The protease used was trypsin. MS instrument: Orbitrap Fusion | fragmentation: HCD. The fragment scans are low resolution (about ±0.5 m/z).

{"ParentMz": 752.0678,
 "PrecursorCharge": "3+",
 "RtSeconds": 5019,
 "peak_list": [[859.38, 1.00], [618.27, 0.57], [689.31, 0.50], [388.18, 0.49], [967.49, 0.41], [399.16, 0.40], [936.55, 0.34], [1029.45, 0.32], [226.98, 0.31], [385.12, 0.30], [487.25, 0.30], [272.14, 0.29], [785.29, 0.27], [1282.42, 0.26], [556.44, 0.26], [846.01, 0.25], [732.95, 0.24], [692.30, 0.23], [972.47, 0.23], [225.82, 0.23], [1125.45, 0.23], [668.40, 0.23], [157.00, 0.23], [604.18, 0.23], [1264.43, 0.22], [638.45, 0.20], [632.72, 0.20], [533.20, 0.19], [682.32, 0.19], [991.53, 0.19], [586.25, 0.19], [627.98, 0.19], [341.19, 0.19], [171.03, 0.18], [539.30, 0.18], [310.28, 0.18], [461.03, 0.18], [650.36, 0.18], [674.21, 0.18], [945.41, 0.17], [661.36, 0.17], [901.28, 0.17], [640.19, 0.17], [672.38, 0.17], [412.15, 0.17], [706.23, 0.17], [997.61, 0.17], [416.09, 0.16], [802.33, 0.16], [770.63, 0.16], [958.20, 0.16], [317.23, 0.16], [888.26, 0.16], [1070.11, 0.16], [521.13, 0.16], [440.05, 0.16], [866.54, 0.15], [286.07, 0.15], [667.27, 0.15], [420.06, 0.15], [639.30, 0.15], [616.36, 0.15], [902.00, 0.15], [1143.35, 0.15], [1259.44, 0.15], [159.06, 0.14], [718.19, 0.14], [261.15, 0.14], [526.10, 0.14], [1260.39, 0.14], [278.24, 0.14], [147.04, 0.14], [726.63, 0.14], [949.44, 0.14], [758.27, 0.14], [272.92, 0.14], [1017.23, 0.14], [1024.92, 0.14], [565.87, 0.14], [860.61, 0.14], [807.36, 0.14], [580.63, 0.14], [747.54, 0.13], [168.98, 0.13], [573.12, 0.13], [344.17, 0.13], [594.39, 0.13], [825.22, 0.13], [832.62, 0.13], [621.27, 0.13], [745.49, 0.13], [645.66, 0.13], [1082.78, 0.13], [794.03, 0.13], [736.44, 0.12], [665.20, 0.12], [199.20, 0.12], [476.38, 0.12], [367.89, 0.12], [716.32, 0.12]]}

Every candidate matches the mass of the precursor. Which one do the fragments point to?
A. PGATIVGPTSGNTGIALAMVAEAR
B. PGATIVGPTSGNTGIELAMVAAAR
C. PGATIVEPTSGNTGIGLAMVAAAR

(C)
The matched b and y ions number 7 for A, 11 for B and 19 for C.

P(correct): 0.99
Peak identities: 157.00 = y1-H2O | 317.23 = y3 | 388.18 = y4 | 412.15 = a5 | 487.25 = y5 | 539.30 = b6 | 565.87 = y12 2+ | 618.27 = y6 | 689.31 = y7 | 745.49 = y16 2+ | 794.03 = y17 2+ | 802.33 = y8 | 859.38 = y9 | 972.47 = y10 | 1029.45 = y11